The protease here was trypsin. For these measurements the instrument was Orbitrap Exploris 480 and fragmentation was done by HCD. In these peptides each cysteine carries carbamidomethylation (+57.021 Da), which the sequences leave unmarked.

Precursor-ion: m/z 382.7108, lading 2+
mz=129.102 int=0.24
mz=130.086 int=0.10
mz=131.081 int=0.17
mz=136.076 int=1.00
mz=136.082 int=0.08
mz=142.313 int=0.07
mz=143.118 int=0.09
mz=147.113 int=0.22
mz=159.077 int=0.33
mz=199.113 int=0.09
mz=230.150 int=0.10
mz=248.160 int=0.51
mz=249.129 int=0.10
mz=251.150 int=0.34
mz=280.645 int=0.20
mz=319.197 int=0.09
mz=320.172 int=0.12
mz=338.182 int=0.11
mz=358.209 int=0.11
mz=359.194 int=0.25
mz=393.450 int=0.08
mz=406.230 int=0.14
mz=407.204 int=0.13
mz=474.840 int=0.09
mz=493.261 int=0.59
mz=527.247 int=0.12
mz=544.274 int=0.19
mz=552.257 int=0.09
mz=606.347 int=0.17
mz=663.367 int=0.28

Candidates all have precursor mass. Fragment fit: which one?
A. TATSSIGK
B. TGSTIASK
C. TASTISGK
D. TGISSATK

D, namely TGISSATK. Counting the matched b and y ions gives 2 for A, 4 for B, 2 for C and 9 for D.

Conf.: firm
Peak labels: 129.102 is y1-H2O | 130.086 is y1-NH3 | 131.081 is a2 | 147.113 is y1 | 159.077 is b2 | 230.150 is y2-H2O | 248.160 is y2 | 319.197 is y3 | 359.194 is b4 | 406.230 is y4 | 493.261 is y5 | 606.347 is y6 | 663.367 is y7